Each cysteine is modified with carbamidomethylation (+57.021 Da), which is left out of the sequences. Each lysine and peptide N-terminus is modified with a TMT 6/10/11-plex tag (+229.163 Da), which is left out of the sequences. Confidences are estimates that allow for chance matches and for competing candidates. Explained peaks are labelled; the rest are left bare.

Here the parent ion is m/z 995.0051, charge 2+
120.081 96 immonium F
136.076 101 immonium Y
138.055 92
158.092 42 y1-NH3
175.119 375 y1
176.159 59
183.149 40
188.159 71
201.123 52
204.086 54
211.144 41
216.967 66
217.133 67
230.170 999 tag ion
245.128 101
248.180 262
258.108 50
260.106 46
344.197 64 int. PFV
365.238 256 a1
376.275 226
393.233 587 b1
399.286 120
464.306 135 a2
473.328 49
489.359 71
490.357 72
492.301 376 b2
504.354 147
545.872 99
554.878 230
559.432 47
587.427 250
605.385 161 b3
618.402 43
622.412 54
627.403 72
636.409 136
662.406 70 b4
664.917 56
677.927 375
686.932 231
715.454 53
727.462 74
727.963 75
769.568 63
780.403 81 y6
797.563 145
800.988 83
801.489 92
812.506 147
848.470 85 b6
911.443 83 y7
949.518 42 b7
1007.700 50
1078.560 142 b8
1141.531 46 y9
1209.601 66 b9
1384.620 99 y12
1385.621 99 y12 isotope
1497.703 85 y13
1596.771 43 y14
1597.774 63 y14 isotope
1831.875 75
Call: YVLGGETEMPFVFDR (prob. 0.99)
Formula: C89[13C]4H138N19[15N]O26S; Mass error: +2.0 ppm; Bonds covered: 9 of 14; Neutral mass: 1987.996 Da

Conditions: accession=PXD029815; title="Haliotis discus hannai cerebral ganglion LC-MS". This one is from Haliotis discus hannai. Sample details: run type: fraction series; material: cerebral ganglion; time of day: 00:00 (group D) and 12:00 (group L) mixed in TMT set. For digestion, trypsin was used. Data were collected with HCD fragmentation on LTQ FT.